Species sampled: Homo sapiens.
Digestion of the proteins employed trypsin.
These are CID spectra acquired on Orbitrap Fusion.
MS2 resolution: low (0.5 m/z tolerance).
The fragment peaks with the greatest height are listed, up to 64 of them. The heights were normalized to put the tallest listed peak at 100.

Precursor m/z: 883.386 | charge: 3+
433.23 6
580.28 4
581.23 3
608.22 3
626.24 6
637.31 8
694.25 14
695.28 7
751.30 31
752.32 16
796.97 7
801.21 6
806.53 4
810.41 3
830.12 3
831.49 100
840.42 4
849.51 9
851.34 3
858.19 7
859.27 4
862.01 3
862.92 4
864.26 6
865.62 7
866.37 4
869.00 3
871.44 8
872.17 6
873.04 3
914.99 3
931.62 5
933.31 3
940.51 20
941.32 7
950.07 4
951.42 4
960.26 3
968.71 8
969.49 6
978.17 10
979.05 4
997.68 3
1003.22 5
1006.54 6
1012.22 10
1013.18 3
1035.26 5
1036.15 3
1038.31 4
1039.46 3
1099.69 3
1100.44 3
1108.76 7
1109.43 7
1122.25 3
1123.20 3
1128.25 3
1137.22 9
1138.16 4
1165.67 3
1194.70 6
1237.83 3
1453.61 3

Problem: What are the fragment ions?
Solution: 433.23 (y5), 580.28 (y6 +F), 637.31 (y7 +G), 694.25 (y8 +G), 751.30 (y9 +G), 951.42 (y11 +SL), 1109.43 (y13 +AS), 1012.22 (y24++), 626.24 (b7), 933.31 (b10 +SYG), 978.17 (b23++), 1137.22 (b27++), 608.22 (b7-H2O), 940.51 (b22-H2O++), 849.51 (b20++ or y21-H2O++), 752.32 (y9 isotope)

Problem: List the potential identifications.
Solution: GGGSFGYSYGGGSGGGFSASSLGGGFGGGSR
Estimated confidence: 0.99

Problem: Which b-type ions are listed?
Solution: b7, b10, b23 and b27.

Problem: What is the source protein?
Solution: Keratin, type I cytoskeletal 9 (KRT9, P35527), residues 65 to 95.